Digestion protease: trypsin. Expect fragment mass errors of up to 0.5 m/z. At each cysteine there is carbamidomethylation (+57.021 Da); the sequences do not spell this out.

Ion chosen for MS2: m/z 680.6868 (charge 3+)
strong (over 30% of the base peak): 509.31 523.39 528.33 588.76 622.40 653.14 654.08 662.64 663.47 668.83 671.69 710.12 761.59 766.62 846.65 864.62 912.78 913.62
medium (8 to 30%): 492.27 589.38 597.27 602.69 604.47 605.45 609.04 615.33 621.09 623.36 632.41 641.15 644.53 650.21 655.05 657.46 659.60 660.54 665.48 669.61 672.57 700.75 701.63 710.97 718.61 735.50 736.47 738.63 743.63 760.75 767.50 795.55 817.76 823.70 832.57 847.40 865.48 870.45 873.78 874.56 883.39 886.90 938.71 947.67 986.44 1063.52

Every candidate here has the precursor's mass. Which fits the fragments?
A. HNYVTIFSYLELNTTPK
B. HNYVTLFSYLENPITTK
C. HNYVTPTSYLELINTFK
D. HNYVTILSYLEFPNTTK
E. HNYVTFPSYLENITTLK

C
Series b and y, matched ions: 2 for A, 3 for B, 13 for C, 4 for D and 2 for E.

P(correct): 99%
Matched peaks: y4 509.31; b10++ 588.76; b5-H2O 597.27; b5 615.33; y5 622.40; y5 isotope 623.36; b11++ 653.14; b12++ 710.12; y6 735.50; b13++ 766.62; b14++ 823.70; y7 864.62; b16++ 947.67; b9 1063.52